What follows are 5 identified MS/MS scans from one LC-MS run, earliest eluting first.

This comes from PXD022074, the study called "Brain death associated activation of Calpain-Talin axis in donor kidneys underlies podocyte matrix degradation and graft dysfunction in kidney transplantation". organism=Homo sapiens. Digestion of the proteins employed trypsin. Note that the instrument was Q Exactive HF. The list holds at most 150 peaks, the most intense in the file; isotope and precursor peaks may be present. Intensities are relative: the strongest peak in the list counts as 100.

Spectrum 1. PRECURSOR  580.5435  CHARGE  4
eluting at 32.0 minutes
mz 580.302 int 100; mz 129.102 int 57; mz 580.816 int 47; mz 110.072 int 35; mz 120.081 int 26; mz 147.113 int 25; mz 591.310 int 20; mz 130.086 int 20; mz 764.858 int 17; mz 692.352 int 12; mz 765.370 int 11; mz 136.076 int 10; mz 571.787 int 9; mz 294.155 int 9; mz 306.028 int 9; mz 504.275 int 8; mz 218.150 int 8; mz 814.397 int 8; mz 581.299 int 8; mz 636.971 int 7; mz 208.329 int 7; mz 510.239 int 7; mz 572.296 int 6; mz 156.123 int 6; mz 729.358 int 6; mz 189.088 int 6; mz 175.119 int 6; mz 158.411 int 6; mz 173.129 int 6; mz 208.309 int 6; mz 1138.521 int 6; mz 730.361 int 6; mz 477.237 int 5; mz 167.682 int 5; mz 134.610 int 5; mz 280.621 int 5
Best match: GVHSGKMDENRFVAVTSTNAAK
Confidence in the match: 90%
Next best: -
PTMs: none; Mass error: +0.5 ppm; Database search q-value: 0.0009; Neutral mass: 2318.145 Da
Fragment annotation: 147.113: y1, 218.150: y2, 504.275: y5, 591.310: y6, 692.352: y7, 294.155: b3, 729.358: b13^2, 764.858: b14^2, 510.239: b14^3, 814.397: b15^2, 130.086: y1-NH3, 129.102: a2, 189.088: int TS, 110.072: imm. H, 120.081: imm. F

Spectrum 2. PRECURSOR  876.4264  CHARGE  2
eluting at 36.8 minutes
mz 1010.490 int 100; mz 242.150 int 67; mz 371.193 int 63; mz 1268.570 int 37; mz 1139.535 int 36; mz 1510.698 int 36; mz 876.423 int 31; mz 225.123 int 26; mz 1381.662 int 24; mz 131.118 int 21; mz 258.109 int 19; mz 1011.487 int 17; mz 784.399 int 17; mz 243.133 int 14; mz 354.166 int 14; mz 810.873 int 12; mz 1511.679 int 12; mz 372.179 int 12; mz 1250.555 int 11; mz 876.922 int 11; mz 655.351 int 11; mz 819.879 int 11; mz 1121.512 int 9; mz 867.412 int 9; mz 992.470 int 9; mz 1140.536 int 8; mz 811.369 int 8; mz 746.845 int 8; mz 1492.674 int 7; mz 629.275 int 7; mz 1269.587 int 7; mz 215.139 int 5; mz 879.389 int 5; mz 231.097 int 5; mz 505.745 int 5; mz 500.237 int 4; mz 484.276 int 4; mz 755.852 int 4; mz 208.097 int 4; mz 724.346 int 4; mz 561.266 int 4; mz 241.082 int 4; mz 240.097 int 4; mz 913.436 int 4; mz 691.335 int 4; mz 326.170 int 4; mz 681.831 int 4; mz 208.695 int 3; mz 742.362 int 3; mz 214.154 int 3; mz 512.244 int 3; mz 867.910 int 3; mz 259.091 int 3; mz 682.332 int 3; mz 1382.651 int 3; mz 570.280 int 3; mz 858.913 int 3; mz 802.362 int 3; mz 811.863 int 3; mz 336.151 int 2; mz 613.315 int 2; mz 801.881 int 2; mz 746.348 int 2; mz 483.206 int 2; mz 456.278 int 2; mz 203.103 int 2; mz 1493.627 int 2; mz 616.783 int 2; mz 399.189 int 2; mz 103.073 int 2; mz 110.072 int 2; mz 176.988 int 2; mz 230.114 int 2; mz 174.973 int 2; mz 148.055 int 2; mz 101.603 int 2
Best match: IQELEEPEERHTEL
Confidence in the match: 99%
Next best: -
PTMs: none; Mass error: +0.5 ppm; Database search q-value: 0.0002; Neutral mass: 1750.838 Da
Fragment annotation: 655.351: y5, 784.399: y6, 913.436: y7, 1010.490: y8, 505.745: y8^2, 1139.535: y9, 570.280: y9^2, 1268.570: y10, 1381.662: y11, 691.335: y11^2, 1510.698: y12, 755.852: y12^2, 819.879: y13^2, 242.150: b2, 371.193: b3, 484.276: b4, 613.315: b5, 742.362: b6, 746.348: b12^2, 810.873: b13^2, 243.133: y2-H2O, 992.470: y8-H2O, 1121.512: y9-H2O, 561.266: y9-H2O^2, 1250.555: y10-H2O, 1492.674: y12-H2O, 746.845: y12-H2O^2, 225.123: b2-NH3, 354.166: b3-NH3, 724.346: b6-H2O, 801.881: b13-H2O^2, 802.362: b13-NH3^2, 214.154: a2, 456.278: a4, 867.412: prec-H2O^2, 876.423: prec^2, 203.103: int TE-CO, 230.114: int QE-CO, 231.097: int TE, 240.097: int QE-H2O, 241.082: int EE-H2O, 258.109: int QE, 259.091: int EE, 372.179: int ELE, 500.237: int QELE, 512.244: int PEER, 110.072: imm. H, 811.369: b13^2 13C, 867.910: prec-H2O^2 13C, 876.922: prec^2 13C, 1011.487: y8 13C, 1140.536: y9 13C

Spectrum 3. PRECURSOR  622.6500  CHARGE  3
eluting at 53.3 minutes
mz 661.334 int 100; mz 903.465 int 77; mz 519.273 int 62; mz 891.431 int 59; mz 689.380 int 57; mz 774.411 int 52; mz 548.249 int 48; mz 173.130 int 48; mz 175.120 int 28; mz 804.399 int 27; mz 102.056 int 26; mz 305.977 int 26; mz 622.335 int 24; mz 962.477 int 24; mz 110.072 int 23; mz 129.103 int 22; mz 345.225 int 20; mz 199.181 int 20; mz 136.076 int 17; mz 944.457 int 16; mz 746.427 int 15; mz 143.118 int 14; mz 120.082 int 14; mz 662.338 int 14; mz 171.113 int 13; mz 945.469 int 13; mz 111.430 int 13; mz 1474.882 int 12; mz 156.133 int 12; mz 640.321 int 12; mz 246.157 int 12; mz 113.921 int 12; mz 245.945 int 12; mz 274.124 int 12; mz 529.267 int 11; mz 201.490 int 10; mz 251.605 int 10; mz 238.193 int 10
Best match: RFDEILEVSDGIM[Oxidation]VAR
Confidence in the match: 90%
Next best: -
PTMs: oxidation on M13; Mass error: -3.8 ppm; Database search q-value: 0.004; Neutral mass: 1864.928 Da
Fragment annotation: 175.120: y1, 246.157: y2, 345.225: y3, 548.249: b4, 661.334: b5, 774.411: b6, 903.465: b7, 746.427: a6, 102.056: imm. E, 120.082: imm. F, 662.338: b5 13C

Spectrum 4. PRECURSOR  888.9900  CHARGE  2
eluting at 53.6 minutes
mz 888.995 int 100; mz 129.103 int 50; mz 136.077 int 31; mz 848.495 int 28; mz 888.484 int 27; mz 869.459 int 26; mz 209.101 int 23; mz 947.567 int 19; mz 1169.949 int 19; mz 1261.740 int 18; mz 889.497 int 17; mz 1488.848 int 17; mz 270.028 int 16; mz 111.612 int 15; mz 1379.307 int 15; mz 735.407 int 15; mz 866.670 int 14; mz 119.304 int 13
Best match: KC[Carbamidomethyl]VQSNIVLLTQAFR
Confidence in the match: 90%
Next best: -
PTMs: carbamidomethylation on C2; Mass error: -3.5 ppm; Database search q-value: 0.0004; Neutral mass: 1775.965 Da
Fragment annotation: 735.407: y6, 848.495: y7, 947.567: y8, 1261.740: y11, 1488.848: y13, 888.995: prec^2, 889.497: prec^2 13C

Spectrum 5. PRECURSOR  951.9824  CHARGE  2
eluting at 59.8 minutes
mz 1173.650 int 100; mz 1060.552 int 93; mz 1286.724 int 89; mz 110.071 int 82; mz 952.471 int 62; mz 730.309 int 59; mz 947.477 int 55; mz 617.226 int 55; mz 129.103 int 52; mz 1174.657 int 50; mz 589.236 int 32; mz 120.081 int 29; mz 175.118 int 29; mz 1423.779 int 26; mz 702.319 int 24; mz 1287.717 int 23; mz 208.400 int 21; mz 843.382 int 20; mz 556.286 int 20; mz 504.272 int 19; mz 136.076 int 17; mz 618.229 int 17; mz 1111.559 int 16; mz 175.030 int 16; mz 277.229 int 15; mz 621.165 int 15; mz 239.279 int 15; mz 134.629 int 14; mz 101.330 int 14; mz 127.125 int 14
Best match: DSNYHLLLSVQESLER
Confidence in the match: 90%
Next best: -
PTMs: none; Mass error: +1.0 ppm; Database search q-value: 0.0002; Neutral mass: 1901.950 Da
Fragment annotation: 175.118: y1, 504.272: y4, 947.477: y8, 1060.552: y9, 1173.650: y10, 1286.724: y11, 1423.779: y12, 617.226: b5, 730.309: b6, 843.382: b7, 589.236: a5, 702.319: a6, 110.071: imm. H, 136.076: imm. Y, 618.229: b5 13C, 1174.657: y10 13C, 1287.717: y11 13C